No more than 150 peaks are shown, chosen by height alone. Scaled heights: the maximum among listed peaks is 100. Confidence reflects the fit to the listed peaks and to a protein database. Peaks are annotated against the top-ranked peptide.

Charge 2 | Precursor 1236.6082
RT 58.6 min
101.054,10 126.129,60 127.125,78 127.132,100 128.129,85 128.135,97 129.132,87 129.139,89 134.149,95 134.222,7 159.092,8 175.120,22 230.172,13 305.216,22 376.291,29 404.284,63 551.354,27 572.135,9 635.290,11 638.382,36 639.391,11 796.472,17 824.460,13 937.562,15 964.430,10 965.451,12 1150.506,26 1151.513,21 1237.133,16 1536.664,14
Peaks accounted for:
175.120	y1 +R
635.290	y5
964.430	y8 +LSE
1150.506	y10 +GE
404.284	b1 +[+304.2071]-V
551.354	b2 +F
638.382	b3 +S
824.460	b4 +W
937.562	b5 +L
376.291	a1
796.472	a4
159.092	immonium W
305.216	tag ion
126.129	tag reporter
127.125	tag reporter
127.132	tag reporter
128.129	tag reporter
128.135	tag reporter
129.132	tag reporter
129.139	tag reporter
134.149	tag reporter
639.391	b3 13C
1151.513	y10 13C
Putative peptide: [+304.2071]-VFSWLQQEGELSEEEMAR
Assignment confidence: 99%
Monoisotopic mass: 2471.1963 Da; Mass error: +2.2 ppm; Intensity explained: 93%; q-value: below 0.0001; From protein: Trifunctional purine biosynthetic protein adenosine-3 (Gart, Q64737)

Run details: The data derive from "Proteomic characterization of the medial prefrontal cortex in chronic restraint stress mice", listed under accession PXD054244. Taxonomy: Mus musculus. Conditions of this sample: material: medial prefrontal cortex. Digest: trypsin. Run on Orbitrap Fusion Lumos.